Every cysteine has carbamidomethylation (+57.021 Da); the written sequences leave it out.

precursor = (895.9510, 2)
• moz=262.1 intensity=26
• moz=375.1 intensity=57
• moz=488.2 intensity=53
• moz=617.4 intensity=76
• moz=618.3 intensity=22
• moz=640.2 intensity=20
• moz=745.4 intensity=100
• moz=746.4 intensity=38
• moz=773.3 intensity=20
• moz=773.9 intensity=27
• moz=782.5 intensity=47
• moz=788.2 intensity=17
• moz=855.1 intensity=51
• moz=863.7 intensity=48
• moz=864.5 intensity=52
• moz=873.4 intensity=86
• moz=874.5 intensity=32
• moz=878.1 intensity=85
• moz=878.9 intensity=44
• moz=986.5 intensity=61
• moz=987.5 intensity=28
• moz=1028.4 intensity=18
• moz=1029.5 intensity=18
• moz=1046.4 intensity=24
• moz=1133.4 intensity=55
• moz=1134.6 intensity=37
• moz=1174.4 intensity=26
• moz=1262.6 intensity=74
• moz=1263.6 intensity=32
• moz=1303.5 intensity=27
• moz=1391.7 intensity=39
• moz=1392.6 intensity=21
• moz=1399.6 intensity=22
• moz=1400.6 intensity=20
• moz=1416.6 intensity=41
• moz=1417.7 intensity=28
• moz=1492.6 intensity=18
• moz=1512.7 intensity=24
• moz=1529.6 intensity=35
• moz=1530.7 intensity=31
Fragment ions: no ion series assigned
Proposed peptide: unknown
Precursor neutral mass: 1789.887 Da

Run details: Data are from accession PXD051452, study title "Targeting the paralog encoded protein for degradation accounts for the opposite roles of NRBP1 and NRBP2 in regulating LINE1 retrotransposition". Taxonomy: Homo sapiens. Sample details: strain: MCF-7; material: cells; extract: immunoprecipitate, in-gel trypsin digest. Digestion was done with trypsin. Fragment m/z values are accurate only to about 0.5.